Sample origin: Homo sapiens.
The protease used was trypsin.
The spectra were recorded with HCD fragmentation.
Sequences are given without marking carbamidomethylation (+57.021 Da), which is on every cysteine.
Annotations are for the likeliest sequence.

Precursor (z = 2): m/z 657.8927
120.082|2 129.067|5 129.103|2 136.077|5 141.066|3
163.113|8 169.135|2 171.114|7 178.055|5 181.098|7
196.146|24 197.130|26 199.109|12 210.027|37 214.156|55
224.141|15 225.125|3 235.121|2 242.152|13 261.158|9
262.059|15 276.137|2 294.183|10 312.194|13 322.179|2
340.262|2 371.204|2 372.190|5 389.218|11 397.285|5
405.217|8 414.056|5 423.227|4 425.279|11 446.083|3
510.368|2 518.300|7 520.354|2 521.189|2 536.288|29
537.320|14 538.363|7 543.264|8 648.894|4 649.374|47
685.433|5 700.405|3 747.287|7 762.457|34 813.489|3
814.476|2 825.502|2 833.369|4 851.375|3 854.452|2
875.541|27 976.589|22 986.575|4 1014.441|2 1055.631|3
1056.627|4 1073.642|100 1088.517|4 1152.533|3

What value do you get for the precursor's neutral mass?
It is 1313.771 Da, since (m/z − 1.00728) × 2 gives that value.

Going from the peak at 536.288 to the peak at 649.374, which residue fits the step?
Gap: 113.086 | Match: leucine or isoleucine (L/I) | Residue mass: 113.084

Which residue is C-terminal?
That is lysine (K).

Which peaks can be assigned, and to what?
261.158 = y3, 389.218 = y4, 536.288 = y5, 649.374 = y6, 762.457 = y7, 875.541 = y8, 976.589 = y9, 1073.642 = y10, 537.320 = y10^2, 242.152 = b2, 129.103 = y1-18, 371.204 = y4-18, 372.190 = y4-17, 1055.631 = y10-18, 224.141 = b2-18, 225.125 = b2-17, 322.179 = b3-17, 423.227 = b4-17, 214.156 = a2, 648.894 = precursor-18^2, 171.114 = int(PT-28), 181.098 = int(PT-18), 199.109 = int(PT), 276.137 = int(FQ), 294.183 = int(LPT-18), 312.194 = int(LPT), 340.262 = int(LIL), 425.279 = int(LPTL), 538.363 = int(PTLIL), 685.433 = int(PTLILF), 120.082 = immonium F, 1056.627 = y10-18 M+1

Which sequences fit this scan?
1) QLPTLILFQGGK 99%

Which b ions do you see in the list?
b2.

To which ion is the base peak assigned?
It is y10 at m/z 1073.642: the last 10 residues (PTLILFQGGK), charge 1+.